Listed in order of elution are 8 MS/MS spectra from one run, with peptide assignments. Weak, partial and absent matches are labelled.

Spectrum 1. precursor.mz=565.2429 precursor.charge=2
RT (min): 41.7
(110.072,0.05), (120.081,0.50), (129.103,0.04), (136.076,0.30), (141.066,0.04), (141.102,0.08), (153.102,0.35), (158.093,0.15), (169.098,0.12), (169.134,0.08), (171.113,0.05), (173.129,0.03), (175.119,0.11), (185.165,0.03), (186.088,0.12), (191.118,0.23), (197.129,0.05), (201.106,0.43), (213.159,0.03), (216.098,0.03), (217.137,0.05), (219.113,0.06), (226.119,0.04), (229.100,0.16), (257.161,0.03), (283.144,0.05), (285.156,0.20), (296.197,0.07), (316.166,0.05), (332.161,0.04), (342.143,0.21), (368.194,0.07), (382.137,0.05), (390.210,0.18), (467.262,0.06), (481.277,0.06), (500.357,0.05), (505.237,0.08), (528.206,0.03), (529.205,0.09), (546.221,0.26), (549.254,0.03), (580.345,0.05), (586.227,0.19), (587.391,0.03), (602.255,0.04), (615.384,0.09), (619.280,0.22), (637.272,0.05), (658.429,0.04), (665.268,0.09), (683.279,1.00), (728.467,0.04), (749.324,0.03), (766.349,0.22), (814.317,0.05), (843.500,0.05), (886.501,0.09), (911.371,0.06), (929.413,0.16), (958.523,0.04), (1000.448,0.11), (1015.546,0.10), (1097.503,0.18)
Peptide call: AFPMPGFD(-18.01)EH
Chance of being right: 70%
Alternative assignments: AFPMPGFDE(-18.01)H 20%
Observed mass: 1128.471 Da
Interpreted peaks under the best match:
(110.072,0.05) [immonium H], (120.081,0.50) [immonium F], (129.103,0.04) [?], (136.076,0.30) [?], (141.066,0.04) [?], (141.102,0.08) [?], (153.102,0.35) [?], (158.093,0.15) [?], (169.098,0.12) [?], (169.134,0.08) [?], (171.113,0.05) [?], (173.129,0.03) [?], (175.119,0.11) [?], (185.165,0.03) [?], (186.088,0.12) [?], (191.118,0.23) [a2], (197.129,0.05) [?], (201.106,0.43) [?], (213.159,0.03) [?], (216.098,0.03) [?], (217.137,0.05) [?], (219.113,0.06) [b2], (226.119,0.04) [?], (229.100,0.16) [?], (257.161,0.03) [?], (283.144,0.05) [?], (285.156,0.20) [?], (296.197,0.07) [?], (316.166,0.05) [b3], (332.161,0.04) [?], (342.143,0.21) [y6^2], (368.194,0.07) [?], (382.137,0.05) [y3], (390.210,0.18) [?], (467.262,0.06) [?], (481.277,0.06) [?], (500.357,0.05) [?], (505.237,0.08) [?], (528.206,0.03) [int. PGFD(-18.01)E], (529.205,0.09) [y4], (546.221,0.26) [?], (549.254,0.03) [?], (580.345,0.05) [?], (586.227,0.19) [y5], (587.391,0.03) [?], (602.255,0.04) [?], (615.384,0.09) [?], (619.280,0.22) [?], (637.272,0.05) [?], (658.429,0.04) [?], (665.268,0.09) [y6-H2O], (683.279,1.00) [y6], (728.467,0.04) [?], (749.324,0.03) [?], (766.349,0.22) [?], (814.317,0.05) [y7], (843.500,0.05) [?], (886.501,0.09) [?], (911.371,0.06) [y8], (929.413,0.16) [?], (958.523,0.04) [?], (1000.448,0.11) [?], (1015.546,0.10) [?], (1097.503,0.18) [?]

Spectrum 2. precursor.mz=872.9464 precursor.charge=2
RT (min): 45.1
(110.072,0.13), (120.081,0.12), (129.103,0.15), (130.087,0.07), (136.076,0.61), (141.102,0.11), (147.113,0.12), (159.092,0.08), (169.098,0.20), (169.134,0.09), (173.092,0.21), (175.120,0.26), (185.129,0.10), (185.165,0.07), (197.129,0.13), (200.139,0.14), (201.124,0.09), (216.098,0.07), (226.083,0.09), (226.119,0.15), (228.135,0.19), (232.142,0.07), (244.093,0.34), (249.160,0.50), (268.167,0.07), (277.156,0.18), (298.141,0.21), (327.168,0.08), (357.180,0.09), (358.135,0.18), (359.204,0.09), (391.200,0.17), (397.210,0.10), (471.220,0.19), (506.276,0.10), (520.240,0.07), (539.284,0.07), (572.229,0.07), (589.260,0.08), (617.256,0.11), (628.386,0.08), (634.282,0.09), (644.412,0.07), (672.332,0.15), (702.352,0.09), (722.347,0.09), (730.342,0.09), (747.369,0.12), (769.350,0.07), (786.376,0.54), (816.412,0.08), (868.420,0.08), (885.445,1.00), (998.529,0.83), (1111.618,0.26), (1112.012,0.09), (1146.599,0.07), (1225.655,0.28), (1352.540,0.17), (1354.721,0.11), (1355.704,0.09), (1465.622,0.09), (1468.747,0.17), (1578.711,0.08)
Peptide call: YINENLIVNTD(-18.01)ELGR
Chance of being right: 45%
Alternative assignments: YINENLIVNT(-18.01)DELGR 25%; YINENLIVNTDE(-18.01)LGR 15%
Observed mass: 1743.878 Da
Interpreted peaks under the best match:
(110.072,0.13) [?], (120.081,0.12) [?], (129.103,0.15) [?], (130.087,0.07) [?], (136.076,0.61) [immonium Y], (141.102,0.11) [?], (147.113,0.12) [?], (159.092,0.08) [?], (169.098,0.20) [?], (169.134,0.09) [?], (173.092,0.21) [?], (175.120,0.26) [y1], (185.129,0.10) [?], (185.165,0.07) [?], (197.129,0.13) [?], (200.139,0.14) [int. IN-CO], (201.124,0.09) [?], (216.098,0.07) [int. NT], (226.083,0.09) [int. NE-H2O], (226.119,0.15) [?], (228.135,0.19) [int. IN], (232.142,0.07) [y2], (244.093,0.34) [int. NE], (249.160,0.50) [a2], (268.167,0.07) [?], (277.156,0.18) [b2], (298.141,0.21) [?], (327.168,0.08) [?], (357.180,0.09) [int. INE], (358.135,0.18) [int. NEN], (359.204,0.09) [?], (391.200,0.17) [b3], (397.210,0.10) [?], (471.220,0.19) [int. INEN], (506.276,0.10) [?], (520.240,0.07) [b4], (539.284,0.07) [?], (572.229,0.07) [?], (589.260,0.08) [?], (617.256,0.11) [b5-NH3], (628.386,0.08) [?], (634.282,0.09) [b5], (644.412,0.07) [?], (672.332,0.15) [y6], (702.352,0.09) [?], (722.347,0.09) [?], (730.342,0.09) [b6-NH3], (747.369,0.12) [b6], (769.350,0.07) [y7-NH3], (786.376,0.54) [y7], (816.412,0.08) [?], (868.420,0.08) [y8-NH3], (885.445,1.00) [y8], (998.529,0.83) [y9], (1111.618,0.26) [y10], (1112.012,0.09) [?], (1146.599,0.07) [?], (1225.655,0.28) [y11], (1352.540,0.17) [?], (1354.721,0.11) [?], (1355.704,0.09) [?], (1465.622,0.09) [?], (1468.747,0.17) [y13], (1578.711,0.08) [?]

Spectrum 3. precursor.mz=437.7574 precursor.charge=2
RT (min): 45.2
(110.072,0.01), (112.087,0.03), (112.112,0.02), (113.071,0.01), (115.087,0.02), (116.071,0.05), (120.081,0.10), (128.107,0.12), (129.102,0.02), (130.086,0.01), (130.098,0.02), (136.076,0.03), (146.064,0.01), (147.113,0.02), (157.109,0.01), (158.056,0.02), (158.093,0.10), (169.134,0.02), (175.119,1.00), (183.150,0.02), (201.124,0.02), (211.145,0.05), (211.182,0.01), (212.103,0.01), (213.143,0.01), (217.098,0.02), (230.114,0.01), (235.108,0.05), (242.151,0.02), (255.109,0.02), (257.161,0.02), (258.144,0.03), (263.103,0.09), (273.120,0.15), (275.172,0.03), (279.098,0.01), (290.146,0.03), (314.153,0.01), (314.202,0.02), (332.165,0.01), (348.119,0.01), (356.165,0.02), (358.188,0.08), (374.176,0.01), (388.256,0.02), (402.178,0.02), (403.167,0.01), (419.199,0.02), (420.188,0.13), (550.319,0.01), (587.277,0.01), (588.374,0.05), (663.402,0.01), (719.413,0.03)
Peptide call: (+42.01)-LMSLIQK
Chance of being right: 40%
Alternative assignments: something unlisted 60%
Observed mass: 873.500 Da
Interpreted peaks:
(110.072,0.01) [?], (112.087,0.03) [?], (112.112,0.02) [?], (113.071,0.01) [?], (115.087,0.02) [?], (116.071,0.05) [?], (120.081,0.10) [?], (128.107,0.12) [a1], (129.102,0.02) [y1-H2O], (130.086,0.01) [y1-NH3], (130.098,0.02) [?], (136.076,0.03) [?], (146.064,0.01) [?], (147.113,0.02) [y1], (157.109,0.01) [?], (158.056,0.02) [?], (158.093,0.10) [?], (169.134,0.02) [?], (175.119,1.00) [?], (183.150,0.02) [?], (201.124,0.02) [?], (211.145,0.05) [?], (211.182,0.01) [?], (212.103,0.01) [?], (213.143,0.01) [?], (217.098,0.02) [?], (230.114,0.01) [?], (235.108,0.05) [?], (242.151,0.02) [?], (255.109,0.02) [?], (257.161,0.02) [y2-H2O], (258.144,0.03) [y2-NH3], (263.103,0.09) [?], (273.120,0.15) [?], (275.172,0.03) [y2], (279.098,0.01) [?], (290.146,0.03) [?], (314.153,0.01) [?], (314.202,0.02) [?], (332.165,0.01) [?], (348.119,0.01) [?], (356.165,0.02) [b3-H2O], (358.188,0.08) [?], (374.176,0.01) [b3], (388.256,0.02) [y3], (402.178,0.02) [?], (403.167,0.01) [?], (419.199,0.02) [?], (420.188,0.13) [?], (550.319,0.01) [?], (587.277,0.01) [?], (588.374,0.05) [y5], (663.402,0.01) [?], (719.413,0.03) [y6]

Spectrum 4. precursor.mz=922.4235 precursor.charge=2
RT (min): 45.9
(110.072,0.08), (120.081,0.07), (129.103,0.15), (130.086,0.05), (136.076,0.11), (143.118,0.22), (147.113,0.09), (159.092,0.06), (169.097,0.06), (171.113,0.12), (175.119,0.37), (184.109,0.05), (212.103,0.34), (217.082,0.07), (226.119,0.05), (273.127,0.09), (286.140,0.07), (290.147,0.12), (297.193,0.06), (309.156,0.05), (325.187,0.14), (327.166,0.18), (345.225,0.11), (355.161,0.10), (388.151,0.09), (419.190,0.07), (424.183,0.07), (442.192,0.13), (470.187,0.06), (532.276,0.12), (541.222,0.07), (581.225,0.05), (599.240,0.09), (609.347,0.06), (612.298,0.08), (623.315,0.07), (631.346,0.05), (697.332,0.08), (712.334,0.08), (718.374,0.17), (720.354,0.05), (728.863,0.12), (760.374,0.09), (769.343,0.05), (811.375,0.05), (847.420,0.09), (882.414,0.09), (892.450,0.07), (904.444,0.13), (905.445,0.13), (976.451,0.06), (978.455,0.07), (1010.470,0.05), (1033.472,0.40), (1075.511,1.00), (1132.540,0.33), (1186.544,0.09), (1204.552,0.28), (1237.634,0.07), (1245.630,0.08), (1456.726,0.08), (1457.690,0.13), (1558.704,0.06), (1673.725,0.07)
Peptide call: AVDTD(-18.01)GVEPMESVLEDR
Chance of being right: 55%
Alternative assignments: AVDT(-18.01)DGVEPMESVLEDR 30%; something unlisted 15%
Observed mass: 1842.832 Da
Interpreted peaks under the best match:
(110.072,0.08) [?], (120.081,0.07) [?], (129.103,0.15) [?], (130.086,0.05) [?], (136.076,0.11) [?], (143.118,0.22) [a2], (147.113,0.09) [?], (159.092,0.06) [?], (169.097,0.06) [?], (171.113,0.12) [b2], (175.119,0.37) [y1], (184.109,0.05) [?], (212.103,0.34) [?], (217.082,0.07) [?], (226.119,0.05) [?], (273.127,0.09) [?], (286.140,0.07) [b3], (290.147,0.12) [y2], (297.193,0.06) [?], (309.156,0.05) [?], (325.187,0.14) [?], (327.166,0.18) [?], (345.225,0.11) [?], (355.161,0.10) [int. TD(-18.01)GV], (388.151,0.09) [?], (419.190,0.07) [y3], (424.183,0.07) [?], (442.192,0.13) [?], (470.187,0.06) [?], (532.276,0.12) [y4], (541.222,0.07) [b6], (581.225,0.05) [?], (599.240,0.09) [?], (609.347,0.06) [?], (612.298,0.08) [?], (623.315,0.07) [?], (631.346,0.05) [y5], (697.332,0.08) [?], (712.334,0.08) [?], (718.374,0.17) [y6], (720.354,0.05) [?], (728.863,0.12) [?], (760.374,0.09) [?], (769.343,0.05) [b8], (811.375,0.05) [?], (847.420,0.09) [y7], (882.414,0.09) [?], (892.450,0.07) [?], (904.444,0.13) [?], (905.445,0.13) [?], (976.451,0.06) [?], (978.455,0.07) [y8], (1010.470,0.05) [?], (1033.472,0.40) [?], (1075.511,1.00) [y9], (1132.540,0.33) [?], (1186.544,0.09) [y10-H2O], (1204.552,0.28) [y10], (1237.634,0.07) [?], (1245.630,0.08) [?], (1456.726,0.08) [?], (1457.690,0.13) [?], (1558.704,0.06) [y14], (1673.725,0.07) [y15]

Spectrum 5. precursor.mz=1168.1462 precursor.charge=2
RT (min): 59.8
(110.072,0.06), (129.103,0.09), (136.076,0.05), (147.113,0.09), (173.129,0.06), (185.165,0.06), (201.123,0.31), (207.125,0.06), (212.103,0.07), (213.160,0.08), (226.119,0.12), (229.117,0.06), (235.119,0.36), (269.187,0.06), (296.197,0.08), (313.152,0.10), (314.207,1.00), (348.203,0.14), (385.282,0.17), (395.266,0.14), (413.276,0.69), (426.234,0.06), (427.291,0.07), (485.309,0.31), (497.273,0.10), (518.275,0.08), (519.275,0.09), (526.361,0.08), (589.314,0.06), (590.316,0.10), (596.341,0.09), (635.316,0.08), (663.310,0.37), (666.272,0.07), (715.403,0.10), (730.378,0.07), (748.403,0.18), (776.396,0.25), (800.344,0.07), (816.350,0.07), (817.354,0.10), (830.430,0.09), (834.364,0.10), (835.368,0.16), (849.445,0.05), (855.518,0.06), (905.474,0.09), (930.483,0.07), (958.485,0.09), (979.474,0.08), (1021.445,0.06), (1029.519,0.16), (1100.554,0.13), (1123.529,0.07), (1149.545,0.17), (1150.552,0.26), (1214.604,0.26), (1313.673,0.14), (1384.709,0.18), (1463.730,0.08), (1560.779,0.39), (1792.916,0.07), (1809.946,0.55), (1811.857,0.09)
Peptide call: SLLVIPNTLAVNAAQDSTD(-18.01)LVAK
Chance of being right: 40%
Alternative assignments: SLLVIPNTLAVNAAQDST(-18.01)DLVAK 20%; SLLVIPNTLAVNAAQDS(-18.01)TDLVAK 20%; SLLVIPNTLAVNAAQD(-18.01)STDLVAK 10%
Observed mass: 2334.278 Da
Interpreted peaks under the best match:
(110.072,0.06) [?], (129.103,0.09) [y1-H2O], (136.076,0.05) [?], (147.113,0.09) [y1], (173.129,0.06) [a2], (185.165,0.06) [int. LV-CO], (201.123,0.31) [b2], (207.125,0.06) [?], (212.103,0.07) [int. PN], (213.160,0.08) [int. LV], (226.119,0.12) [?], (229.117,0.06) [?], (235.119,0.36) [?], (269.187,0.06) [?], (296.197,0.08) [b3-H2O], (313.152,0.10) [int. PNT], (314.207,1.00) [b3], (348.203,0.14) [?], (385.282,0.17) [a4], (395.266,0.14) [b4-H2O], (413.276,0.69) [b4], (426.234,0.06) [int. IPNT], (427.291,0.07) [?], (485.309,0.31) [?], (497.273,0.10) [int. PNTLA], (518.275,0.08) [?], (519.275,0.09) [?], (526.361,0.08) [b5], (589.314,0.06) [?], (590.316,0.10) [?], (596.341,0.09) [int. PNTLAV], (635.316,0.08) [?], (663.310,0.37) [?], (666.272,0.07) [?], (715.403,0.10) [y7], (730.378,0.07) [?], (748.403,0.18) [?], (776.396,0.25) [?], (800.344,0.07) [?], (816.350,0.07) [?], (817.354,0.10) [?], (830.430,0.09) [y8], (834.364,0.10) [?], (835.368,0.16) [?], (849.445,0.05) [?], (855.518,0.06) [?], (905.474,0.09) [y18^2], (930.483,0.07) [?], (958.485,0.09) [y9], (979.474,0.08) [?], (1021.445,0.06) [?], (1029.519,0.16) [y10], (1100.554,0.13) [y11], (1123.529,0.07) [?], (1149.545,0.17) [?], (1150.552,0.26) [?], (1214.604,0.26) [y12], (1313.673,0.14) [y13], (1384.709,0.18) [y14], (1463.730,0.08) [?], (1560.779,0.39) [?], (1792.916,0.07) [y18-NH3], (1809.946,0.55) [y18], (1811.857,0.09) [?]

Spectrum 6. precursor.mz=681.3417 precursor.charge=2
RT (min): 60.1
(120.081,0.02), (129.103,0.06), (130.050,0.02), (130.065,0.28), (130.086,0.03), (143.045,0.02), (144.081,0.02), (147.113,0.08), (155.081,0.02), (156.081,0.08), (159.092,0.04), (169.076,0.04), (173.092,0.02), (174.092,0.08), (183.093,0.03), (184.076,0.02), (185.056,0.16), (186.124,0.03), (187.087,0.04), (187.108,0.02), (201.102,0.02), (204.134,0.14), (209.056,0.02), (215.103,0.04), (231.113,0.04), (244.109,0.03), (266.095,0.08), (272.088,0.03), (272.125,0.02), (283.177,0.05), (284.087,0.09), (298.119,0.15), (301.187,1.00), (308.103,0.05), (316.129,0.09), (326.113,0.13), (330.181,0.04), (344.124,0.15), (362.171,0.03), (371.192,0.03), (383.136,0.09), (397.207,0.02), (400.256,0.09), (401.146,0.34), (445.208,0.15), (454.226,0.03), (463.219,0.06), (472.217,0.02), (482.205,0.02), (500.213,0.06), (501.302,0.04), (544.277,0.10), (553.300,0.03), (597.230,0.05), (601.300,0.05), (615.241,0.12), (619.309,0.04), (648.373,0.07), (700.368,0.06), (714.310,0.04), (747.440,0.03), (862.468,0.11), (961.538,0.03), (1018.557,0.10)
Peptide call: (+42.01)-DWGVDVFTVPGK
Chance of being right: 85%
Alternative assignments: something unlisted 15%
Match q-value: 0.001
Observed mass: 1360.669 Da
Interpreted peaks:
(120.081,0.02) [immonium F], (129.103,0.06) [y1-H2O], (130.050,0.02) [a1], (130.065,0.28) [?], (130.086,0.03) [y1-NH3], (143.045,0.02) [?], (144.081,0.02) [?], (147.113,0.08) [y1], (155.081,0.02) [int. PG], (156.081,0.08) [?], (159.092,0.04) [immonium W], (169.076,0.04) [?], (173.092,0.02) [?], (174.092,0.08) [?], (183.093,0.03) [?], (184.076,0.02) [?], (185.056,0.16) [?], (186.124,0.03) [y2-H2O], (187.087,0.04) [?], (187.108,0.02) [y2-NH3], (201.102,0.02) [?], (204.134,0.14) [y2], (209.056,0.02) [?], (215.103,0.04) [int. VD], (231.113,0.04) [?], (244.109,0.03) [int. WG], (266.095,0.08) [?], (272.088,0.03) [?], (272.125,0.02) [int. GVD], (283.177,0.05) [y3-H2O], (284.087,0.09) [?], (298.119,0.15) [?], (301.187,1.00) [y3], (308.103,0.05) [?], (316.129,0.09) [a2], (326.113,0.13) [b2-H2O], (330.181,0.04) [?], (344.124,0.15) [b2], (362.171,0.03) [int. DVF], (371.192,0.03) [int. GVDV], (383.136,0.09) [b3-H2O], (397.207,0.02) [?], (400.256,0.09) [y4], (401.146,0.34) [b3], (445.208,0.15) [?], (454.226,0.03) [?], (463.219,0.06) [int. DVFT], (472.217,0.02) [a4], (482.205,0.02) [b4-H2O], (500.213,0.06) [b4], (501.302,0.04) [y5], (544.277,0.10) [?], (553.300,0.03) [?], (597.230,0.05) [b5-H2O], (601.300,0.05) [?], (615.241,0.12) [b5], (619.309,0.04) [?], (648.373,0.07) [y6], (700.368,0.06) [?], (714.310,0.04) [b6], (747.440,0.03) [y7], (862.468,0.11) [y8], (961.538,0.03) [y9], (1018.557,0.10) [y10]

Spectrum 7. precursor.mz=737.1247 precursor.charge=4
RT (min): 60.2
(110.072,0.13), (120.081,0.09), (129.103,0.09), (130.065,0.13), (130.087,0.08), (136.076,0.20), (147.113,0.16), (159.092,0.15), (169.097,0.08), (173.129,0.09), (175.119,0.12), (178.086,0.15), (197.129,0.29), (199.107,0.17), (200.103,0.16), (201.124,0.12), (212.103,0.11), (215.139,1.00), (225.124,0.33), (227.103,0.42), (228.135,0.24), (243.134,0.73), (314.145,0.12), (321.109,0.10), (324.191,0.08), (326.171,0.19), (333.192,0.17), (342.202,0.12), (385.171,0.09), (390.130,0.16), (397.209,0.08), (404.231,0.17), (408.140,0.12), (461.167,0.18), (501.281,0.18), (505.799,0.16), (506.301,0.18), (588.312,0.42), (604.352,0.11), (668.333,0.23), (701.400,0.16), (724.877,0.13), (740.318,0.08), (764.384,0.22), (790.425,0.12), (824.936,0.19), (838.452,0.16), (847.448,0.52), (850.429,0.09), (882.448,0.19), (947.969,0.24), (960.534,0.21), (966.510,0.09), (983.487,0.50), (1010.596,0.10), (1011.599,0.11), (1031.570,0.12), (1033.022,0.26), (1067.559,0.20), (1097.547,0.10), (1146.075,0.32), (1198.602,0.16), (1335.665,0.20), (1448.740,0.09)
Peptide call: (+42.01)-SLVQANPEVAMDSIIHMTQHISPTQR
Chance of being right: 75%
Alternative assignments: something unlisted 25%
Observed mass: 2944.470 Da
Interpreted peaks:
(110.072,0.13) [immonium H], (120.081,0.09) [?], (129.103,0.09) [?], (130.065,0.13) [?], (130.087,0.08) [?], (136.076,0.20) [?], (147.113,0.16) [?], (159.092,0.15) [?], (169.097,0.08) [?], (173.129,0.09) [int. SI-CO], (175.119,0.12) [y1], (178.086,0.15) [?], (197.129,0.29) [?], (199.107,0.17) [int. PT], (200.103,0.16) [int. QA], (201.124,0.12) [int. SI], (212.103,0.11) [int. NP], (215.139,1.00) [a2], (225.124,0.33) [b2-H2O], (227.103,0.42) [int. PE], (228.135,0.24) [int. VQ], (243.134,0.73) [b2], (314.145,0.12) [int. QAN], (321.109,0.10) [?], (324.191,0.08) [b3-H2O], (326.171,0.19) [int. PEV], (333.192,0.17) [?], (342.202,0.12) [b3], (385.171,0.09) [?], (390.130,0.16) [?], (397.209,0.08) [int. PEVA], (404.231,0.17) [y3], (408.140,0.12) [?], (461.167,0.18) [?], (501.281,0.18) [y4], (505.799,0.16) [?], (506.301,0.18) [?], (588.312,0.42) [y5], (604.352,0.11) [?], (668.333,0.23) [y11^2], (701.400,0.16) [y6], (724.877,0.13) [y12^2], (740.318,0.08) [?], (764.384,0.22) [y20^3], (790.425,0.12) [?], (824.936,0.19) [y14^2], (838.452,0.16) [y7], (847.448,0.52) [?], (850.429,0.09) [?], (882.448,0.19) [y15^2], (947.969,0.24) [y16^2], (960.534,0.21) [?], (966.510,0.09) [y8], (983.487,0.50) [y17^2], (1010.596,0.10) [?], (1011.599,0.11) [?], (1031.570,0.12) [?], (1033.022,0.26) [y18^2], (1067.559,0.20) [y9], (1097.547,0.10) [y19^2], (1146.075,0.32) [y20^2], (1198.602,0.16) [y10], (1335.665,0.20) [y11], (1448.740,0.09) [y12]

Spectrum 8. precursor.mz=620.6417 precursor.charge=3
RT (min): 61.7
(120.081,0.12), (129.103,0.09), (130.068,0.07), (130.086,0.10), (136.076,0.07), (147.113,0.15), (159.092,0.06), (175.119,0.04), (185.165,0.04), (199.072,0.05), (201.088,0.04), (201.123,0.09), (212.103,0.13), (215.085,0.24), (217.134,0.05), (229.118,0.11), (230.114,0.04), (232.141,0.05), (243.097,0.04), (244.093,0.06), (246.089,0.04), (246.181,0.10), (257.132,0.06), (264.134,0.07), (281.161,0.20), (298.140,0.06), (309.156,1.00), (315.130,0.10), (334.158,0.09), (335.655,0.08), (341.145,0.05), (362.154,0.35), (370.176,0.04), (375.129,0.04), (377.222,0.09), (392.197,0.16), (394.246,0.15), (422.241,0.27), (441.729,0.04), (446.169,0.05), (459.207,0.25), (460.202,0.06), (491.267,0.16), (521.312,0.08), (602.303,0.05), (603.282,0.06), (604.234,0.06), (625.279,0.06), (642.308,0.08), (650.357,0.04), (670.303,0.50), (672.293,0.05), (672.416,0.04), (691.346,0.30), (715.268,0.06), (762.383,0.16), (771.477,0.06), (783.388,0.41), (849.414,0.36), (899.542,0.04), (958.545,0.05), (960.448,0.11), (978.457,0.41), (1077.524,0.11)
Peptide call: (+26.02)-MGFPPNIVESAAENMVK
Chance of being right: 85%
Alternative assignments: something unlisted 15%
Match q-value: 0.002
Observed mass: 1858.903 Da
Interpreted peaks:
(120.081,0.12) [immonium F], (129.103,0.09) [y1-H2O], (130.068,0.07) [a1], (130.086,0.10) [y1-NH3], (136.076,0.07) [?], (147.113,0.15) [y1], (159.092,0.06) [?], (175.119,0.04) [?], (185.165,0.04) [?], (199.072,0.05) [?], (201.088,0.04) [int. AE], (201.123,0.09) [int. VE-CO], (212.103,0.13) [int. PN], (215.085,0.24) [b2], (217.134,0.05) [?], (229.118,0.11) [int. VE], (230.114,0.04) [int. SAA], (232.141,0.05) [?], (243.097,0.04) [?], (244.093,0.06) [int. EN], (246.089,0.04) [int. NM], (246.181,0.10) [y2], (257.132,0.06) [?], (264.134,0.07) [?], (281.161,0.20) [?], (298.140,0.06) [?], (309.156,1.00) [int. PPN], (315.130,0.10) [int. AEN], (334.158,0.09) [a3], (335.655,0.08) [?], (341.145,0.05) [?], (362.154,0.35) [b3], (370.176,0.04) [?], (375.129,0.04) [?], (377.222,0.09) [y3], (392.197,0.16) [?], (394.246,0.15) [?], (422.241,0.27) [int. PPNI], (441.729,0.04) [?], (446.169,0.05) [int. AENM], (459.207,0.25) [b4], (460.202,0.06) [?], (491.267,0.16) [y4], (521.312,0.08) [int. PPNIV], (602.303,0.05) [y5-H2O], (603.282,0.06) [y5-NH3], (604.234,0.06) [?], (625.279,0.06) [?], (642.308,0.08) [a6], (650.357,0.04) [?], (670.303,0.50) [b6], (672.293,0.05) [?], (672.416,0.04) [?], (691.346,0.30) [y6], (715.268,0.06) [?], (762.383,0.16) [y7], (771.477,0.06) [?], (783.388,0.41) [b7], (849.414,0.36) [y8], (899.542,0.04) [?], (958.545,0.05) [?], (960.448,0.11) [y9-H2O], (978.457,0.41) [y9], (1077.524,0.11) [y10]

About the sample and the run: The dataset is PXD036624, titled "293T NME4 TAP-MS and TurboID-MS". This sample is of Homo sapiens origin. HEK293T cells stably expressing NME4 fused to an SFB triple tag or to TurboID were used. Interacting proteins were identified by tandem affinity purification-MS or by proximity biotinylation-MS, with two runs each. Sample details: strain: HEK293T; material: cells; treatment: bait: NME4. The peptides come from proteins digested with trypsin. MS2 spectra: HCD, acquired on Q Exactive HF.